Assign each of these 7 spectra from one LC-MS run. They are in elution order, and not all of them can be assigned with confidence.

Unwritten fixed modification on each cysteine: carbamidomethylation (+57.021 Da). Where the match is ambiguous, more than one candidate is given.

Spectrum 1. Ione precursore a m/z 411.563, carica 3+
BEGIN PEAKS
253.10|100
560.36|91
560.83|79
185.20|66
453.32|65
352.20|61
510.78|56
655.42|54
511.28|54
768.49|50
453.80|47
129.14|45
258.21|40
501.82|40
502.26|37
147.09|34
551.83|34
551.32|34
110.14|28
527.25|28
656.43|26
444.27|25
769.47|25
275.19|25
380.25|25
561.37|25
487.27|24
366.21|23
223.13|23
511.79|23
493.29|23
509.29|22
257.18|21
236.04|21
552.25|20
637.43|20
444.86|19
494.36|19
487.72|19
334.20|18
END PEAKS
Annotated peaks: imm. H (110.14) | y1-18 (129.14) | y1 (147.09) | a2 (185.20) | y2-18 or y6^3+ (257.18) | y2 (275.19) | y7-18^2+ (444.27) | y7^2+ (453.32) | y4-18 (509.29) | y8^2+ (510.78) | y4 (527.25) | y9^2+ (560.36) | y5 (655.42) | y5 isotope (656.43) | y6 (768.49) | y6 isotope (769.47)
Suggested sequence: IVDHIKDHQK - 90%
Formula: C54H89N17O16

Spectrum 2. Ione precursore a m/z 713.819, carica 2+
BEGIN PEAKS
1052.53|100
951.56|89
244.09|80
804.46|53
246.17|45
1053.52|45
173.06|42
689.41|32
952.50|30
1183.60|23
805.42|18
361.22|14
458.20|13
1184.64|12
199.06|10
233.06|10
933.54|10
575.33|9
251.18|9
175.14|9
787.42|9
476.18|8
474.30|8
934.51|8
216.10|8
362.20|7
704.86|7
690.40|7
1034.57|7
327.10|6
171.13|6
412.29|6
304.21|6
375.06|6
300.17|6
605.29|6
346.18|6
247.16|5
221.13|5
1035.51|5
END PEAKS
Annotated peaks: b2 (173.06) | y1 (175.14) | a3 (216.10) | b3 (244.09) | y2 (246.17) | y3 (361.22) | b4 (375.06) | b5-18 (458.20) | y4 (474.30) | b5 (476.18) | y5 (575.33) | b6-18 (605.29) | y6 (689.41) | y6 isotope (690.40) | parent-18^2+ (704.86) | y7-17 (787.42) | y7 (804.46) | y7 isotope (805.42) | y8-18 (933.54) | y8 (951.56) | y8 isotope (952.50) | y9-18 (1034.57) | y9 (1052.53) | y9 isotope (1053.52) | y10 (1183.60) | y10 isotope (1184.64)
Suggested sequence: DGAMTFDNTIDAR - 99%
Formula: C58H91N17O23S; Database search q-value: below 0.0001

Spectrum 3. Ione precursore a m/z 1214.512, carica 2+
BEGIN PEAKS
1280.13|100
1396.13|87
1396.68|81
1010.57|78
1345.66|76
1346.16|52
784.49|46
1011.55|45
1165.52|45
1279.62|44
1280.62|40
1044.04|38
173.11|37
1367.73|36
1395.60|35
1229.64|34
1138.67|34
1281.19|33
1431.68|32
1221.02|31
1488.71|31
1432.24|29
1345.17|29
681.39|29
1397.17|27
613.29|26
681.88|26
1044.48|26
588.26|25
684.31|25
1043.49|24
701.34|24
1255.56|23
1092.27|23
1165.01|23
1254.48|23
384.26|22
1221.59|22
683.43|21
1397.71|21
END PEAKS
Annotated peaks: b5-18 (384.26) | a7 (588.26) | y12^2+ (684.31) | b11-18 (1043.49) | y11 (1254.48) | y12 (1367.73)
Suggested sequence: SGGTVDVCDAVIADGETEDDQM[+15.9949]K - 60%

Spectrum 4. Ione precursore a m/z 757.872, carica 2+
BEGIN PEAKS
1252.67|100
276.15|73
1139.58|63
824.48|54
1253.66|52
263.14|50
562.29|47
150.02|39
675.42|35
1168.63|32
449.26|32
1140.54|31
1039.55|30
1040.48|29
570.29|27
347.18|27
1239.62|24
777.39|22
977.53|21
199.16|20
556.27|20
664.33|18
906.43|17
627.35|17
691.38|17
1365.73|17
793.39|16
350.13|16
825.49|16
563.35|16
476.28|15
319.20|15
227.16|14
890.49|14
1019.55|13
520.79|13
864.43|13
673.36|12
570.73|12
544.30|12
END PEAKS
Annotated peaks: y1 (150.02) | y2 (263.14) | b3 (276.15) | a4 (319.20) | b4 (347.18) | b5 (476.28) | b11^2+ (570.29) | b7-18 (673.36) | b7 (691.38) | y7 (824.48) | y7 isotope (825.49) | y9 (1039.55) | b10 (1040.48) | b11 (1139.58) | b11 isotope (1140.54) | y10 (1168.63) | y11 (1239.62) | b12 (1252.67) | b12 isotope (1253.66) | b13 (1365.73)
Suggested sequence: AGFAESQPHDVLLM - 99%
Formula: C67H103N17O21S; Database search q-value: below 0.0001

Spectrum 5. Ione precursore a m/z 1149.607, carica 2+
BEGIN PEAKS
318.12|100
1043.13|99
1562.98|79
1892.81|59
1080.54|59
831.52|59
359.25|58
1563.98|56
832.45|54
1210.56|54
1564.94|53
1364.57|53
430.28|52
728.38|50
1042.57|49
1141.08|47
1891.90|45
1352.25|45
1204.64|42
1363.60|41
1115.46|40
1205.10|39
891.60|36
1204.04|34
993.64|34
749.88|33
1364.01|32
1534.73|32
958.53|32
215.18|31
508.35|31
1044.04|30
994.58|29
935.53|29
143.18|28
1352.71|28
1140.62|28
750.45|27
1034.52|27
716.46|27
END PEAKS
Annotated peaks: b2 (215.18) | b5-18 (508.35) | y16^2+ (935.53) | y18^2+ (1042.57) | y9 (1080.54) | parent-18^2+ (1140.62)
Suggested sequence: TLITPSEIHILTFGNEQEQK - 60%

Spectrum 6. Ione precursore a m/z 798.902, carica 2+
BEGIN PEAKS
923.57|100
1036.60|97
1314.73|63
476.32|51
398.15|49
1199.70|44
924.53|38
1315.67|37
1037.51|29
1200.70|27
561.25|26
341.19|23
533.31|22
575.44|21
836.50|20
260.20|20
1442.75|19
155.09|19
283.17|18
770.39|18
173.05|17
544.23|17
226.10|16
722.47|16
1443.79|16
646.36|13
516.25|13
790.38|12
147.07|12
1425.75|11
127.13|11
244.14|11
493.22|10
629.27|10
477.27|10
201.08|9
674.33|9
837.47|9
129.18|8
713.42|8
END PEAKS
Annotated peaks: a2 (127.13) | y1-18 (129.18) | y1 (147.07) | b2 (155.09) | y2 (260.20) | b3 (283.17) | b4 (398.15) | y4 (476.32) | y4 isotope (477.27) | a5 (533.31) | b5-17 (544.23) | b5 (561.25) | y5 (575.44) | a6 (646.36) | b6 (674.33) | y6 (722.47) | y13^2+ (770.39) | y7 (836.50) | y7 isotope (837.47) | y8 (923.57) | y8 isotope (924.53) | y9 (1036.60) | y9 isotope (1037.51) | y10 (1199.70) | y10 isotope (1200.70) | y11 (1314.73) | y11 isotope (1315.67) | y12-17 (1425.75) | y12 (1442.75) | y12 isotope (1443.79)
Suggested sequence: GPQDYISNFVSEIK - 99%
Formula: C72H109N17O24; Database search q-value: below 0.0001

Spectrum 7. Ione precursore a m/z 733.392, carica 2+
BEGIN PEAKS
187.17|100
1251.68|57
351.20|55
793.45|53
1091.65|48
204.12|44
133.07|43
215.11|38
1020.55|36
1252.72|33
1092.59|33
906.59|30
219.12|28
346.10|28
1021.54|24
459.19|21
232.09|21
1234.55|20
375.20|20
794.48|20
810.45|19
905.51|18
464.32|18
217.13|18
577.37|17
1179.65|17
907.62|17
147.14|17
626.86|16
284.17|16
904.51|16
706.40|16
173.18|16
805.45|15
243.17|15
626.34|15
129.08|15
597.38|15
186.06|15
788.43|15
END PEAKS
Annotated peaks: y1-18 (129.08) | y1 (147.14) | y2-18 (186.06) | a2 (187.17) | y2 (204.12) | b2 (215.11) | y3 (351.20) | b3 (375.20) | y4 (464.32) | y5 (577.37) | y11^2+ (626.34) | y6 (706.40) | y7 (793.45) | y7 isotope (794.48) | y8 (906.59) | y8 isotope (907.62) | y9 (1020.55) | y9 isotope (1021.54) | y10 (1091.65) | y10 isotope (1092.59) | y11 (1251.68) | y11 isotope (1252.72)
Suggested sequence: TLCANISELIFGK - 99%
Formula: C65H108N16O20S; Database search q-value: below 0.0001

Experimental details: The sample was taken from Nitrosopumilus maritimus SCM1. Recorded for this sample: strain: SCM1; material: whole cells; medium: trace metal clean medium with 1 mM ammonia. Proteolysis: trypsin. What were the spectra measured on? Orbitrap Fusion. Fragment tolerance: 0.5 m/z.